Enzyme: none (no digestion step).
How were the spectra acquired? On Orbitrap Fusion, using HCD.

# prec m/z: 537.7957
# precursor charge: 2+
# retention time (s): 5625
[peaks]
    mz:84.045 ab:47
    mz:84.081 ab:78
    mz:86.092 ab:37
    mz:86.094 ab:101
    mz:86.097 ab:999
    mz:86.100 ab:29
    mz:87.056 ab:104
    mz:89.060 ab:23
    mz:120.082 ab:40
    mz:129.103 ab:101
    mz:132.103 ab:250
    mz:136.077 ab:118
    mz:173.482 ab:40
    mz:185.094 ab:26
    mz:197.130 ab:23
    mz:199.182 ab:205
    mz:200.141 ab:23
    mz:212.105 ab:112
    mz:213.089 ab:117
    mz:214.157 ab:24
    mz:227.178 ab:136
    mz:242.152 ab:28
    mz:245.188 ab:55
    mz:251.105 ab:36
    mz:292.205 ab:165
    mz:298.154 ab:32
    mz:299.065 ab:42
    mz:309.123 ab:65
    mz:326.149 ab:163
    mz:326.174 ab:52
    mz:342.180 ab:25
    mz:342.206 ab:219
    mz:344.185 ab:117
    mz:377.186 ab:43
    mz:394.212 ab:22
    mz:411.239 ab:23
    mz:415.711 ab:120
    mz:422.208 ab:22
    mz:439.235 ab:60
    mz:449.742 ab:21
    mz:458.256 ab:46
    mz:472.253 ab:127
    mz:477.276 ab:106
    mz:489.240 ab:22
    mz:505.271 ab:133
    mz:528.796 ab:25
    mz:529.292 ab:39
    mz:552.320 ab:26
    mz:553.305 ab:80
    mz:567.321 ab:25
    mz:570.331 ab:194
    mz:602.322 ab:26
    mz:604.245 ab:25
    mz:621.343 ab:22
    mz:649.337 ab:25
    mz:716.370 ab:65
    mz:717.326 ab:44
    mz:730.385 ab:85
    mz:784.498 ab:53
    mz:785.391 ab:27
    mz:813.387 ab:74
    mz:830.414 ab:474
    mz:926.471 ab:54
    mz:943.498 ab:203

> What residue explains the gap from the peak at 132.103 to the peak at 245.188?
The two peaks differ by 113.085; this matches leucine or isoleucine (L/I), residue mass 113.084.

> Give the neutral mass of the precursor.
1073.577 Da, i.e. (m/z − 1.00728) × 2.

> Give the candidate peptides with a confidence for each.
LLDYPNNLL (99%)

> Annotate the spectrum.
132.103 y1 | 245.188 y2 | 570.331 y5 | 227.178 b2 | 342.206 b3 | 505.271 b4 | 602.322 b5 | 716.370 b6 | 830.414 b7 | 943.498 b8 | 553.305 y5-NH3 | 813.387 b7-NH3 | 926.471 b8-NH3 | 199.182 a2 | 477.276 a4 | 528.796 p-H2O^2 | 529.292 p-NH3^2 | 212.105 int. PN | 326.149 int. PNN | 342.180 int. NNL | 439.235 int. PNNL | 489.240 int. LDYP | 86.097 imm. L/I | 87.056 imm. N | 136.077 imm. Y

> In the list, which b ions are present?
b2, b3, b4, b5, b6, b7 and b8.

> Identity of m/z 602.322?
Ion b5 is the peak at m/z 602.322: the first 5 residues (LLDYP), charge 1+.

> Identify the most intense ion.
The ion imm. L/I accounts for m/z 86.097: the immonium ion of leucine or isoleucine.

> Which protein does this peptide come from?
Ankyrin repeat domain-containing protein 17 (ANKRD17, O75179), residues 716 to 724.